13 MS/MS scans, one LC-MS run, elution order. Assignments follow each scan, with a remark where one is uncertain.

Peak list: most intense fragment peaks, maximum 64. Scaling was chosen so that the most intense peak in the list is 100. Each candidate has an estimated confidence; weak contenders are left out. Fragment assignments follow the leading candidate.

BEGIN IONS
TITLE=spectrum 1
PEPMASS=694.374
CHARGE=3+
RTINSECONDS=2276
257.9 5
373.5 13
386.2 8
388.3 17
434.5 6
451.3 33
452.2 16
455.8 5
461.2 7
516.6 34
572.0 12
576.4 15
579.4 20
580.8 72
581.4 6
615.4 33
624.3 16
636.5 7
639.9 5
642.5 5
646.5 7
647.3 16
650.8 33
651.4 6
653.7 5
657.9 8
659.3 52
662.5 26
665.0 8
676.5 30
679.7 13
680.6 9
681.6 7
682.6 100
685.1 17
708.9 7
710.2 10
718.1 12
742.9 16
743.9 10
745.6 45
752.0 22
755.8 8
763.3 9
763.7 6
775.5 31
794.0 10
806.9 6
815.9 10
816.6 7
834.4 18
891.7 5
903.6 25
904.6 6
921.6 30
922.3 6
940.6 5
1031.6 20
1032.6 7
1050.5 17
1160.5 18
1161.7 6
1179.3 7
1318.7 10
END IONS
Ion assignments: b5^2+ at 388.3, y1 at 451.3, b7^2+ at 516.6, b8-H2O^2+ at 572.0, b3 at 576.4, y2 at 579.4, b8^2+ at 580.8, b9-H2O^2+ at 615.4, b9^2+ at 624.3, b4 at 647.3, b10-H2O^2+ at 650.8, y9^2+ at 653.7, y3 at 662.5, y10-H2O^2+ at 708.9, b11^2+ at 710.2, y10^2+ at 718.1, b12-H2O^2+ at 742.9, b12^2+ at 752.0, y4 at 763.3, b5 at 775.5, b13-H2O^2+ at 806.9, y5 at 834.4, b6 or y6-H2O at 903.6, y6 at 921.6, b7 at 1031.6, b7 M+1 at 1032.6, y7 at 1050.5, b8 at 1160.5, b10 at 1318.7
Putative peptide: [TMTpro]-EAAAQQQESATT[Dehydrated]QK[TMTpro], 70%; or [TMTpro]-EAAAQQQESAT[Dehydrated]TQK[TMTpro], 20%
Protein match: Rhodopsin (Rho, P15409)
Taxon: Mus musculus

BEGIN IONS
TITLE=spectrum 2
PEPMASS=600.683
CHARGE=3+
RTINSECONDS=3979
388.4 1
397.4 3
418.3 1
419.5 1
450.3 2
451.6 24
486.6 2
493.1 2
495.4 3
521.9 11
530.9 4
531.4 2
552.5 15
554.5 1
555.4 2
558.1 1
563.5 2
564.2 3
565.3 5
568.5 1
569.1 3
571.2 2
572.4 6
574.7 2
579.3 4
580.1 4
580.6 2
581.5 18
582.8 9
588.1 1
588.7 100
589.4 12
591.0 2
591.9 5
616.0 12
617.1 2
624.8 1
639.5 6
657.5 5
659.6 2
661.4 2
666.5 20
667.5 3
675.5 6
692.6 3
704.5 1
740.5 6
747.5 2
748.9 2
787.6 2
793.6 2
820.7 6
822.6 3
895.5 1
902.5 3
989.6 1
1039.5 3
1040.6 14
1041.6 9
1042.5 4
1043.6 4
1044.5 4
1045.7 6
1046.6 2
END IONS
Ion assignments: y1 at 451.6, b7^2+ at 495.4, b8-H2O^2+ at 521.9, b8^2+ at 530.9, y2 at 552.5, b9^2+ at 581.5, b3 at 588.7, b10-H2O^2+ at 616.0, y3 at 639.5, b11-H2O^2+ at 666.5, b11^2+ at 675.5, y4 at 740.5
Putative peptide: [TMTpro]-LGLAQDSATSTK[TMTpro], 99%
Molecular formula: C65[13C]14H136N16[15N]4O26
Protein match: 3-hydroxyisobutyrate dehydrogenase, mitochondrial (Hibadh, Q99L13)
Taxon: Mus musculus

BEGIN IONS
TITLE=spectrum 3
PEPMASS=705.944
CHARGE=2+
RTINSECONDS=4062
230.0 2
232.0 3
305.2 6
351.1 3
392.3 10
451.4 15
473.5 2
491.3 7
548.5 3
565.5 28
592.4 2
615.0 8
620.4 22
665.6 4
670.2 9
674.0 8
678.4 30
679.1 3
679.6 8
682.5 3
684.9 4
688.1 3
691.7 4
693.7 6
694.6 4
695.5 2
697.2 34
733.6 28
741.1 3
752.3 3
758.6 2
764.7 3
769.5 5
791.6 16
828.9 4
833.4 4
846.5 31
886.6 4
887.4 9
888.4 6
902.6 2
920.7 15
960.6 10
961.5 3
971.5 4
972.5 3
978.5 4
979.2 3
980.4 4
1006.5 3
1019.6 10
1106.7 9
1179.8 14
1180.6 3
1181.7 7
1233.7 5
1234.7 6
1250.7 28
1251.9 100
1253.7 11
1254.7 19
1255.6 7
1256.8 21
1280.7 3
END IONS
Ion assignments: b1 at 392.3, y1 at 451.4, b2-H2O at 473.5, b2 at 491.3, y2-NH3 at 548.5, y2 at 565.5, a3 at 592.4, b3 at 620.4, y3 at 678.4, prec-H2O^2+ at 697.2, b4 at 733.6, y4 at 791.6, b5 at 846.5, y5-H2O at 902.6, y5 at 920.7, b6 at 960.6, b6 M+1 at 961.5, y6 at 1019.6
Putative peptide: [TMTpro]-SVEIINK[TMTpro], 99%
Molecular formula: C51[13C]14H113N11[15N]4O18

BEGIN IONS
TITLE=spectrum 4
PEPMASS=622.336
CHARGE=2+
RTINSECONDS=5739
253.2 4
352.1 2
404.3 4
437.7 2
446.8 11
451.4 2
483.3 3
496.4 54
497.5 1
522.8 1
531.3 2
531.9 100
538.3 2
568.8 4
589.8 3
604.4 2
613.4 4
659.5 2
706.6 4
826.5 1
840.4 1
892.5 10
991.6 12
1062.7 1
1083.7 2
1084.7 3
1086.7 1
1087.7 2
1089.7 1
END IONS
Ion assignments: y2 at 253.2, y3 at 352.1, b1 at 404.3, prec-H2O^2+ at 613.4, b5 at 706.6, b6 at 892.5, b7 at 991.6
Putative peptide: [TMTpro]-VSSGAWVAY, 90%
Molecular formula: C52[13C]7H87N11[15N]2O16
Protein match: Beta-crystallin A2 (Cryba2, Q9JJV1)
Taxon: Mus musculus

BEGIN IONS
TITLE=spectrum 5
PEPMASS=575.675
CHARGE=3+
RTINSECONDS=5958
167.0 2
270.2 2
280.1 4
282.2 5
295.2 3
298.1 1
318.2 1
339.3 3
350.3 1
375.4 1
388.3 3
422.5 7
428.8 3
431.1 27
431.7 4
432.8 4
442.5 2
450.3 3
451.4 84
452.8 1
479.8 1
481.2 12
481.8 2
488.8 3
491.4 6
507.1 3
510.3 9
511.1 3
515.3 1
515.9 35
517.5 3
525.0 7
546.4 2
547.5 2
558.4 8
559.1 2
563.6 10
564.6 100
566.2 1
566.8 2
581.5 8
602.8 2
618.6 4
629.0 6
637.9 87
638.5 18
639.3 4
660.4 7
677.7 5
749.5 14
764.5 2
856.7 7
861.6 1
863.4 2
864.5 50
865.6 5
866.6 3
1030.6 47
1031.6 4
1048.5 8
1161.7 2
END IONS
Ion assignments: y3^2+ at 339.3, y5-H2O^2+ at 422.5, y5^2+ at 431.1, y1 at 451.4, b6^2+ at 481.2, b7-H2O^2+ at 515.9, b7^2+ at 525.0, y2 at 564.6, b3 at 618.6, b9-H2O^2+ at 629.0, b9^2+ at 637.9, y3 at 677.7, b4 at 749.5, y5 at 861.6, b5 at 864.5, b5 M+1 at 865.6, b7-H2O at 1030.6, b7-H2O M+1 at 1031.6, b7 at 1048.5, b8 at 1161.7
Putative peptide: [TMTpro]-IEAMDPSILK[TMTpro], 99%
Molecular formula: C65[13C]14H135N13[15N]4O22S
Protein match: Vesicle-fusing ATPase (Nsf, P46460)
Taxon: Mus musculus

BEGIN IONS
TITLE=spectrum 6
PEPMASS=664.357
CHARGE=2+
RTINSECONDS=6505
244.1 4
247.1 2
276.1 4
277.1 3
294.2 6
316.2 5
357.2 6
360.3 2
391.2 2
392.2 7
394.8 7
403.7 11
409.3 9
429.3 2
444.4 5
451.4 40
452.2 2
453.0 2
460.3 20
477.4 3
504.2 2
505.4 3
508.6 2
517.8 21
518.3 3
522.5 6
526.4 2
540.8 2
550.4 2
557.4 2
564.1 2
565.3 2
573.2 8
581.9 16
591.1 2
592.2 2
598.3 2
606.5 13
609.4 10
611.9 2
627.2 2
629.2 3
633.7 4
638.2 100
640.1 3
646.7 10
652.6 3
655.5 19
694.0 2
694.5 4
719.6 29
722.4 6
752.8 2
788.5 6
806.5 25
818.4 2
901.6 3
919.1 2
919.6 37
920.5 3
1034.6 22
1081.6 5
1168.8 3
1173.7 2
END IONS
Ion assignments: y2 at 294.2, y3-NH3 at 392.2, y3 at 409.3, b2 at 477.4, y4-H2O at 504.2, y4-NH3 at 505.4, b3 at 606.5, y5 at 609.4, prec-H2O^2+ at 655.5, b4 at 719.6, y6 at 722.4, b5-H2O at 788.5, b5 at 806.5, b6-H2O at 901.6, b6 at 919.6, b6 M+1 at 920.5, b7 at 1034.6
Putative peptide: [TMTpro]-TAELSLDQF, 99%
Molecular formula: C53[13C]7H95N11[15N]2O20
Protein match: Calnexin (Canx, P35564)
Taxon: Mus musculus

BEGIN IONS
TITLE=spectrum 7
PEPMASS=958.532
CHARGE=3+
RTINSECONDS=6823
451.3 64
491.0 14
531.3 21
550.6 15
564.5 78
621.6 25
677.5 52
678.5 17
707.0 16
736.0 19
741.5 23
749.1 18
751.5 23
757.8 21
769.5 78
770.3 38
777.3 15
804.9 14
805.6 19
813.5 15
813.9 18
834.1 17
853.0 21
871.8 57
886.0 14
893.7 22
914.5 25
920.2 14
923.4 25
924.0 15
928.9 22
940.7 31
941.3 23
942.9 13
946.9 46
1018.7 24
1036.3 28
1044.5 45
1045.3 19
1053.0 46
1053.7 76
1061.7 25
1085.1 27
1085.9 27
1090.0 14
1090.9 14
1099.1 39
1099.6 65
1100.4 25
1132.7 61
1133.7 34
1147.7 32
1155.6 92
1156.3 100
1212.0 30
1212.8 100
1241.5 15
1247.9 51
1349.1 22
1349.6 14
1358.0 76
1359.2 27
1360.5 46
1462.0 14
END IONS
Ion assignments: y1 at 451.3, b6^2+ at 491.0, b2 at 531.3, y2 or b7^2+ at 564.5, b8^2+ at 621.6, y3 at 677.5, y3 M+1 at 678.5, b10^2+ at 707.0, a4 at 741.5, b4-H2O at 751.5, b11^2+ at 757.8, b4 at 769.5, b4 M+1 at 770.3, b12^2+ at 813.9, b13^2+ at 871.8, b14^2+ at 928.9, y6 at 1018.7, y16^2+ at 1053.0, b17^2+ at 1099.1, y7 at 1132.7, y7 M+1 at 1133.7, b18^2+ at 1155.6, b19^2+ at 1212.0, y8 at 1247.9, y10 at 1462.0
Putative peptide: [TMTpro]-IITHPNFNGNTLDND[Dehydrated]IMLIK[TMTpro], 80%

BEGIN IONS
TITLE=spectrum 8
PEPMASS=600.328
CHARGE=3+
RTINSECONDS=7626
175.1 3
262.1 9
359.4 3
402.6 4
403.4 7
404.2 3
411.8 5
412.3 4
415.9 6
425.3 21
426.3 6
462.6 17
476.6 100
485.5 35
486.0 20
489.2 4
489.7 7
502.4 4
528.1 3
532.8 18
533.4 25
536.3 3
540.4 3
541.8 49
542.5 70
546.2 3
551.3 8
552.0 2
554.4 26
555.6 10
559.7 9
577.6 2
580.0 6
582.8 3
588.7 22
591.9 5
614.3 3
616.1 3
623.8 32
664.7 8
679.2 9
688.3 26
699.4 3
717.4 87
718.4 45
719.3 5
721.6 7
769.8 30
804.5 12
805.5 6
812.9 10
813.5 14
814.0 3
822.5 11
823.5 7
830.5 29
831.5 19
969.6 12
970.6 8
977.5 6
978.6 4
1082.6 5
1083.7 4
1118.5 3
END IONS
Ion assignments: y1 at 175.1, y2 at 262.1, y5^2+ at 359.4, y6^2+ at 415.9, y3 at 425.3, y3 M+1 at 426.3, b6-H2O^2+ at 476.6, b6^2+ at 485.5, y4-H2O at 536.3, b7^2+ at 541.8, b2 at 551.3, y4 at 554.4, b8^2+ at 623.8, b3 at 664.7, b9-H2O^2+ at 679.2, b9^2+ at 688.3, y5-H2O at 699.4, y5 at 717.4, y5 M+1 at 718.4, b4 at 721.6, b10^2+ at 769.8, b11^2+ at 812.9, b5 at 822.5, b5 M+1 at 823.5, y6 at 830.5, y6 M+1 at 831.5, b6 at 969.6, b6 M+1 at 970.6, y7 at 977.5, y7 M+1 at 978.6, b7 at 1082.6
Putative peptide: [TMTpro]-VFLGTFLYEYSR, 99%
Molecular formula: C81[13C]7H128N16[15N]2O22
Protein match: Albumin (Alb, P07724)
Taxon: Mus musculus

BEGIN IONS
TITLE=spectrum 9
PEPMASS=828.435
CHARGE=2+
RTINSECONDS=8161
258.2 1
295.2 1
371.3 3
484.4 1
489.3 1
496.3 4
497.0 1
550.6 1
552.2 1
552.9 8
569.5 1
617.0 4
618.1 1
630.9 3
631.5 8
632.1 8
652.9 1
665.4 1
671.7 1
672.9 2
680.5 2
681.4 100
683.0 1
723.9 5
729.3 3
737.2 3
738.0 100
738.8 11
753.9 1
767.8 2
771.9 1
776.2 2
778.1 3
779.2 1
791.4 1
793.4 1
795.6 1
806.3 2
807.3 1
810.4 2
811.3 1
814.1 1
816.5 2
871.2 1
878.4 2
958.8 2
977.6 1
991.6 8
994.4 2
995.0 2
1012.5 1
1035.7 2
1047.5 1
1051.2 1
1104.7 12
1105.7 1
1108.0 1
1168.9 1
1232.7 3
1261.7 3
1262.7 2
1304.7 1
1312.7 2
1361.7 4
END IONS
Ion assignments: b6 at 991.6, b7 at 1104.7, b7 M+1 at 1105.7, b8 at 1232.7, b9 at 1361.7
Putative peptide: [TMTpro]-NMAEQIIQEIY, 90%
Molecular formula: C67[13C]7H119N15[15N]2O23S
Protein match: Transketolase (Tkt, P40142)
Taxon: Mus musculus

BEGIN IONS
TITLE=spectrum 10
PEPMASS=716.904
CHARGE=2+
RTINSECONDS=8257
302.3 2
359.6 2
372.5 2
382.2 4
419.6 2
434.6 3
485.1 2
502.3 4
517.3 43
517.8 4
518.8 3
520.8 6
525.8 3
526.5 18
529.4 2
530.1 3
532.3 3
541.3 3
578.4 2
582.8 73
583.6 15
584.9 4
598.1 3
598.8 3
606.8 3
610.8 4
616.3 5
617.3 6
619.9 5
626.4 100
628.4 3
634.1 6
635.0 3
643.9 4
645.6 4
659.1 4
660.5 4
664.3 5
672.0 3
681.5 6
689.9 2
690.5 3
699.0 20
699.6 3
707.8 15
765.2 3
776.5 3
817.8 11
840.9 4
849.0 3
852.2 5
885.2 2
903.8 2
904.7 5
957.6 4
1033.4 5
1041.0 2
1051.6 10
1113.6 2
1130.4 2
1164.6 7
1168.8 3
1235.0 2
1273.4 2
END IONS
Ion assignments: y3 at 382.2, y4 at 529.4, y5 at 616.3, a4 at 690.5, prec-H2O^2+ at 707.8, b5 at 817.8, b6 at 904.7, b7 at 1051.6, b8 at 1164.6
Putative peptide: [TMTpro]-NSLVVSFLSY, 85%
Molecular formula: C61[13C]7H106N12[15N]2O19
Protein match: DNA (cytosine-5)-methyltransferase 1 (Dnmt1, P13864)
Taxon: Mus musculus

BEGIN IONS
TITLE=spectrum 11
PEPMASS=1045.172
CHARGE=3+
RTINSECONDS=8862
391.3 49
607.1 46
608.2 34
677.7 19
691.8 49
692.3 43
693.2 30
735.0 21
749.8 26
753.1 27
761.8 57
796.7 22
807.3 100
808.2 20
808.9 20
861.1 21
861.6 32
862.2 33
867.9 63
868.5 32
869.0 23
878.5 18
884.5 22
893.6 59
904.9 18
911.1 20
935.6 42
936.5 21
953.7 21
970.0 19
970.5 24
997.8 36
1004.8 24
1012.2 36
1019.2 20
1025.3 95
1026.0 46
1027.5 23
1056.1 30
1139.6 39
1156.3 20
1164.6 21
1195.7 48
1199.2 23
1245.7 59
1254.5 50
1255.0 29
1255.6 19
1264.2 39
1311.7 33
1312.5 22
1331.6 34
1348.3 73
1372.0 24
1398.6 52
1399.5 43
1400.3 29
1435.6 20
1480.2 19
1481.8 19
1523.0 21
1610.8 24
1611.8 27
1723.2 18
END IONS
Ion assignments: y3 at 391.3, y5 at 607.1, y13-H2O^2+ at 753.1, y13^2+ at 761.8, y7 at 807.3, y7 M+1 at 808.2, b5 at 861.6, y15^2+ at 867.9, y8 at 935.6, y8 M+1 at 936.5, y18^2+ at 997.8, b7 at 1139.6, y10 at 1195.7, b9 at 1311.7, b22^2+ at 1372.0, b10 at 1398.6, b10 M+1 at 1399.5, y13 at 1523.0, b12 at 1610.8, b12 M+1 at 1611.8
Putative peptide: [TMTpro]-VWSALYDGDSPDPETFLQSLSEESR picked at isotope +1, 90%
Molecular formula: C132[13C]7H207N31[15N]2O49
Protein match: FHF complex subunit HOOK-interacting protein 1A (Fhip1a, Q505K2)
Taxon: Mus musculus

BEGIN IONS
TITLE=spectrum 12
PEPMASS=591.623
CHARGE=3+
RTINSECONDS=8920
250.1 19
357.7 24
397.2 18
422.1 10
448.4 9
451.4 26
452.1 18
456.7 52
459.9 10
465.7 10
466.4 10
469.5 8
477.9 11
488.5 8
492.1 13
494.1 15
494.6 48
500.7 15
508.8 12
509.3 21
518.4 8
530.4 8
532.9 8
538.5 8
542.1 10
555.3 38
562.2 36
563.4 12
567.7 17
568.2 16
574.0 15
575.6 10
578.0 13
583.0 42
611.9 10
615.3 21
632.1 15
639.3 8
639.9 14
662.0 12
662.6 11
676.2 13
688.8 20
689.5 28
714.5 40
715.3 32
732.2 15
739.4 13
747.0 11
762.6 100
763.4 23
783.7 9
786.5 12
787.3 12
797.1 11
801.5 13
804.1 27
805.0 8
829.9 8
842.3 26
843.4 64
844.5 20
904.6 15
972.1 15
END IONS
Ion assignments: y2 at 250.1, y3 at 397.2, b6^2+ at 494.6, b2 at 615.3, y5 at 639.3, b9^2+ at 688.8, b3 at 714.5, b10^2+ at 762.6, b4 at 801.5, b11^2+ at 842.3, y7 at 843.4, y7 M+1 at 844.5
Putative peptide: [TMTpro]-YFVSEGFELFC[Carbamidomethyl]A, 90%
Molecular formula: C78[13C]7H118N14[15N]2O23S
Protein match: Aspartate aminotransferase, cytoplasmic (Got1, P05201)
Taxon: Mus musculus

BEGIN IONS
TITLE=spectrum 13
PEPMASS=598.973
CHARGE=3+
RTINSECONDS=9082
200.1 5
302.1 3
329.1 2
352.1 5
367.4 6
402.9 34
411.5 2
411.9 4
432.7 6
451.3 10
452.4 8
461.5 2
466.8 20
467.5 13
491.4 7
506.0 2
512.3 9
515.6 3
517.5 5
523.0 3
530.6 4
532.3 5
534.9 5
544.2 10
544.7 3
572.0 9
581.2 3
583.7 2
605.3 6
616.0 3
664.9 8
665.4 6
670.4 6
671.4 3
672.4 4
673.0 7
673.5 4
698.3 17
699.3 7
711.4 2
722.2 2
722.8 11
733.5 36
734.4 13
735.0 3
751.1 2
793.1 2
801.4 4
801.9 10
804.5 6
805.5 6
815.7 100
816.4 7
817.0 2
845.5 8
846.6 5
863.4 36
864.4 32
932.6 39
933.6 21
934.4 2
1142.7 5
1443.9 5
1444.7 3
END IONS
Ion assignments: b4^2+ at 402.9, b5^2+ at 466.8, b1 at 491.4, b7^2+ at 572.0, b9^2+ at 664.9, b10^2+ at 722.8, b3 at 733.5, b3 M+1 at 734.4, b4 at 804.5, b11^2+ at 815.7, y7-H2O at 845.5, y7-H2O M+1 at 846.6, y7 at 863.4, b5 at 932.6, b5 M+1 at 933.6, b7 at 1142.7, b10 at 1443.9, b10 M+1 at 1444.7
Putative peptide: [TMTpro]-WLEAQPIGEDWF, 99%
Molecular formula: C80[13C]7H120N16[15N]2O23
Protein match: Rhodopsin kinase GRK1 (Grk1, Q9WVL4)
Taxon: Mus musculus

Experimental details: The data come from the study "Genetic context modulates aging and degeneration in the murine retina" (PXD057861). The sample was sourced from Mus musculus. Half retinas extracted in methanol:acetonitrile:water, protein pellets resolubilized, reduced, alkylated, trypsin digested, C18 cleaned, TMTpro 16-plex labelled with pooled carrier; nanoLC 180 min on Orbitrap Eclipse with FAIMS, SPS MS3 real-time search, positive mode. Conditions of this sample: material: retina; mixed conditions: nine mouse strains at 4, 12 and 18 months, both sexes, plus pooled carrier channel. Protein cleavage by trypsin. These are CID spectra acquired on Orbitrap Eclipse. Fragment masses are of low resolution, good to about 0.5 m/z.